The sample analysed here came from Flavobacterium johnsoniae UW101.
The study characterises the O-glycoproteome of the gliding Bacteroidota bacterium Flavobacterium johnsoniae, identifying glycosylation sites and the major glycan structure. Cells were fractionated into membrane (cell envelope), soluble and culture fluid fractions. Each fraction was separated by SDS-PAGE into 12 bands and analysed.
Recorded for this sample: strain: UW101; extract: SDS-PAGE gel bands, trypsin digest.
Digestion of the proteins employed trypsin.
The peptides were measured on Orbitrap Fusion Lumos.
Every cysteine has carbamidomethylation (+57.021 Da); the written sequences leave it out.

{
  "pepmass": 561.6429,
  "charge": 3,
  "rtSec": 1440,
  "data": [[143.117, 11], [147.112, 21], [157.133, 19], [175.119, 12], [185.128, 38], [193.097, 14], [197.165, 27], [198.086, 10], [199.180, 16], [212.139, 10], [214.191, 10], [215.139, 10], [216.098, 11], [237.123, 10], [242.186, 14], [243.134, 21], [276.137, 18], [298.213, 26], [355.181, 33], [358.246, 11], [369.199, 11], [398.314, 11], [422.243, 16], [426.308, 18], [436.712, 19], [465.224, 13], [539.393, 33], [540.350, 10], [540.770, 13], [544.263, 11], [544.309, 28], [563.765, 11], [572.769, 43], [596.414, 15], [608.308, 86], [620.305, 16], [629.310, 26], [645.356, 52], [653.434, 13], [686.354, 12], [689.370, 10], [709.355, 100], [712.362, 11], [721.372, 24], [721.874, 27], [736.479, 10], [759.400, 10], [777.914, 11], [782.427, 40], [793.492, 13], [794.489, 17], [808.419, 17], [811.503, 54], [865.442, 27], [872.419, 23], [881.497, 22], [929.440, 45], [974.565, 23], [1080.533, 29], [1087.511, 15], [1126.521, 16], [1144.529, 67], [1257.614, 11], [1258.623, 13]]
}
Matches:
#1 KIALIGGTGYTGEM(+15.99)KK, 99%
Modified residues: oxidation on M14; Formula: C74H127N19O23S; Calculated mass: 1681.9073 Da; Error: -0.3 ppm; Matched intensity: 82%; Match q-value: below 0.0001; From protein: Phosphoenolpyruvate carboxykinase (ATP) (pckA, A5FK68); Residues: 186-201; Organism: Flavobacterium johnsoniae; Order not shown by the fragments: A3-L4, G12-E13, M14-K15
Explained peaks: 147.112 -> y1 | 157.133 -> int IA-CO | 185.128 -> int IA | 198.086 -> int GGT-H2O | 214.191 -> a2 | 216.098 -> int GGT | 242.186 -> b2 | 276.137 -> int M(+15.99)K | 298.213 -> int IAL | 355.181 -> y6++ | 358.246 -> y3-CH4SO | 398.314 -> a4 | 422.243 -> y3 | 426.308 -> b4 | 436.712 -> y7++ | 465.224 -> y8++ | 539.393 -> b5 | 540.770 -> y11-CH4SO++ | 544.263 -> y10++ | 544.309 -> y5-CH4SO | 563.765 -> y11-H2O++ | 572.769 -> y11++ | 596.414 -> b6 | 608.308 -> y5 | 620.305 -> y12-H2O++ | 629.310 -> y12++ | 645.356 -> y6-CH4SO | 653.434 -> b7 | 689.370 -> y14-CH4SO++ | 709.355 -> y6 | 712.362 -> y14-H2O++ | 721.372 -> y14++ | 721.874 -> y14++ iso1 | 736.479 -> b8-H2O | 777.914 -> y15++ | 793.492 -> b9-H2O | 808.419 -> y7-CH4SO | 811.503 -> b9 | 865.442 -> y8-CH4SO | 872.419 -> y7 | 929.440 -> y8 | 974.565 -> b10 | 1080.533 -> y11-CH4SO | 1087.511 -> y10 | 1126.521 -> y11-H2O | 1144.529 -> y11 | 1257.614 -> y12 | 1258.623 -> y12 iso1